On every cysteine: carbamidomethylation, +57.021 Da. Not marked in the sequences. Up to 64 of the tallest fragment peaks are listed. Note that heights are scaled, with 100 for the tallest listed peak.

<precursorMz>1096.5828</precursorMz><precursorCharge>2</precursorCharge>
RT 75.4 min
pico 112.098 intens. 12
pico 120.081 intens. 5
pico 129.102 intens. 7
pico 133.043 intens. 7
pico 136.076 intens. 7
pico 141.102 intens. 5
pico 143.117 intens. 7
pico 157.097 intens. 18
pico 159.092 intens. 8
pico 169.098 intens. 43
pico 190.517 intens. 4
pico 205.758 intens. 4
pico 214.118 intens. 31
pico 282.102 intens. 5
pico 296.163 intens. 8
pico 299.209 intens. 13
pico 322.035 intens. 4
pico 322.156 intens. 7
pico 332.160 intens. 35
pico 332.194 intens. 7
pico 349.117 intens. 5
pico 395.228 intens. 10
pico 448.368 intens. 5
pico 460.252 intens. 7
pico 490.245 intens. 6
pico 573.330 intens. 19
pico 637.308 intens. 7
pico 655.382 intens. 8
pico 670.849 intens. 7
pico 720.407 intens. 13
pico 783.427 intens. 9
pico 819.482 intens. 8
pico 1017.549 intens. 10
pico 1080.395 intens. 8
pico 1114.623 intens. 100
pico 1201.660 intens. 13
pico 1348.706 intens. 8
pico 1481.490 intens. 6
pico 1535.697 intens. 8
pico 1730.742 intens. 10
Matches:
  GVGLPAYWFSPPTVFLQGQK: 99%
Mods: none
Molecular formula: C107H154N24O26
Calculated mass: 2191.1466 Da
Error: +2.0 ppm
Share of listed intensity explained: 71%
Cleavages seen: 10 of 19
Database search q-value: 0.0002
Protein match: Oligopeptide ABC transporter substrate-bindingprotein (TPE_2092, S6A4N0)
Order taken from the database: G1-V2, L4-W8, P11-T13, G18-K20
Explained peaks: 332.194 is y3, 460.252 is y4, 573.330 is y5, 720.407 is y6, 819.482 is y7, 1114.623 is y10, 1201.660 is y11, 1348.706 is y12, 157.097 is b2, 214.118 is b3, 129.102 is a2, 141.102 is internal-PA-CO, 169.098 is internal-PA, 296.163 is internal-PPT, 332.160 is internal-PAY, 395.228 is internal-PPTV, 655.382 is internal-PPTVFL, 120.081 is imm F, 136.076 is imm Y, 159.092 is imm W

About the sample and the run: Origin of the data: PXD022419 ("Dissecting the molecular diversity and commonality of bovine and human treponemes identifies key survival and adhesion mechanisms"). Experimental condition: organism: Treponema pedis; material: cell pellet. Peptides were produced with trypsin as the protease. Instrument | Q Exactive.